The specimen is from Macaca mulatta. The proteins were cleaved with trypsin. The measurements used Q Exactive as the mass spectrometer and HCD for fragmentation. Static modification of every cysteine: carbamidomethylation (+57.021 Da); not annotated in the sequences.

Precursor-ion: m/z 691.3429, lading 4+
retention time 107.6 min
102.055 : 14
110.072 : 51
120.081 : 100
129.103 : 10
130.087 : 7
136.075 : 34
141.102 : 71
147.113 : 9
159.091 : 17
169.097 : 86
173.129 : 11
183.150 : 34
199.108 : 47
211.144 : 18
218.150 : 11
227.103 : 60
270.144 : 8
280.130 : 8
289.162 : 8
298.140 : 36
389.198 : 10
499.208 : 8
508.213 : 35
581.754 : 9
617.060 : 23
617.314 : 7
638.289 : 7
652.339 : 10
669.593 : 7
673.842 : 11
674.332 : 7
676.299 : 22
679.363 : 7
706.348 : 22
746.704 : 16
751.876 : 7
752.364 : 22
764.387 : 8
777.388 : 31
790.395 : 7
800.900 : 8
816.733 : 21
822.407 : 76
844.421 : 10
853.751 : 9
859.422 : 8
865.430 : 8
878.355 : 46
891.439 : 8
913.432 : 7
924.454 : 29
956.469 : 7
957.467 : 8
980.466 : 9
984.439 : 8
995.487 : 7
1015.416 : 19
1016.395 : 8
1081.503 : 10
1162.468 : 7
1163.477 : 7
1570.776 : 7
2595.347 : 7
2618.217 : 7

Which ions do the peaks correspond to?
289.162	y2
676.299	y6
878.355	y8
1015.416	y9
508.213	y9^2+
581.754	y10^2+
638.289	y11^2+
800.900	y14^2+
844.421	y15^2+
956.469	y17^2+
752.364	y20^3+
822.407	y22^3+
617.060	y22^4+
865.430	y23^3+
169.097	b2
298.140	b3
499.208	y9-H2O^2+
280.130	b3-H2O
706.348	b7-NH3
141.102	a2
270.144	a3
183.150	int. PI-CO
199.108	int. PE-CO
211.144	int. PI
227.103	int. PE
102.055	immonium E
110.072	immonium H
120.081	immonium F
617.314	y22^4+ iso1

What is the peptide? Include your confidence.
{"APEPINTQSHSVLILFHSDNSGENR": 0.99}